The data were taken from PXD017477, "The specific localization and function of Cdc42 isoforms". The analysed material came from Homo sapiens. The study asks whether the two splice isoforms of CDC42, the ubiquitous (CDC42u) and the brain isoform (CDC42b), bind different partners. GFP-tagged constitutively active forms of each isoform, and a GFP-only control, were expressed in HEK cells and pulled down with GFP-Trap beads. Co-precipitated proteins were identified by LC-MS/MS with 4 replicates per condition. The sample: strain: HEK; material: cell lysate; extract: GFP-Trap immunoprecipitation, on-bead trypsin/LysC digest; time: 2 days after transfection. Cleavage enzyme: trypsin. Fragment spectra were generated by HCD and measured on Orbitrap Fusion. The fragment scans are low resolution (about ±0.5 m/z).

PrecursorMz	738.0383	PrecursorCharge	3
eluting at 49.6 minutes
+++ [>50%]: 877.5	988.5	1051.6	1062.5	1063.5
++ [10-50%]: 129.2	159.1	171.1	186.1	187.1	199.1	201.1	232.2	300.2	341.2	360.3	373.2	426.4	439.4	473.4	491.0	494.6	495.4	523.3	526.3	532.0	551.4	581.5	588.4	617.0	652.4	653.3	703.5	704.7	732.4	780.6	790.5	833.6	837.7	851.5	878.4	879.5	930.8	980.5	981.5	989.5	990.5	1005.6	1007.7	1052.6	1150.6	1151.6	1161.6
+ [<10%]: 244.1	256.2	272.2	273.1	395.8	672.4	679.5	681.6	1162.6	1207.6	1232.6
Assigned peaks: 232.2 -> y2 +GR, 360.3 -> y3 +K, 473.4 -> y4 +I, 588.4 -> y5 +D, 703.5 -> y6 +D, 790.5 -> y7 +S, 395.8 -> y7++, 877.5 -> y8 +S, 439.4 -> y8++, 1005.6 -> y9 +Q, 1062.5 -> y10 +G, 532.0 -> y10++, 1161.6 -> y11 +V, 581.5 -> y11++, 1232.6 -> y12 +A, 617.0 -> y12++, 681.6 -> y13++ +E, 837.7 -> y16++ +LQA, 930.8 -> y17++ +W, 653.3 -> y18+++ +P, 1007.7 -> y19++ +G, 704.7 -> y20+++ +P, 199.1 -> b2 +TP, 256.2 -> b3 +G, 652.4 -> b6 +PWL, 780.6 -> b7 +Q, 851.5 -> b8 +A, 426.4 -> b8++, 980.5 -> b9 +E, 491.0 -> b9++, 1051.6 -> b10 +A, 526.3 -> b10++, 1150.6 -> b11 +V, 1207.6 -> b12 +G, 988.5 -> y9-NH3, 171.1 -> a2, 672.4 -> y13-H2O++ or y19+++, 732.4 -> parent-H2O+++, 159.1 -> immonium W, 878.4 -> y8 isotope, 981.5 -> b9 isotope, 989.5 -> y9-NH3 isotope, 1052.6 -> b10 isotope, 1063.5 -> y10 isotope, 1151.6 -> b11 isotope, 1162.6 -> y11 isotope
Best match: TPGPWLQAEAVGQSSDDIKGR
Estimated probability: 98%
Next best: none close
Mods: none
Molecular formula: C95H150N28O33
Matched intensity: 83%
Bonds covered: 19 of 20
Protein: WAS/WASL-interacting protein family member 3 (WIPF3, A6NGB9)
Measured neutral mass: 2211.093 Da
Stretches of unproven order: G20-R21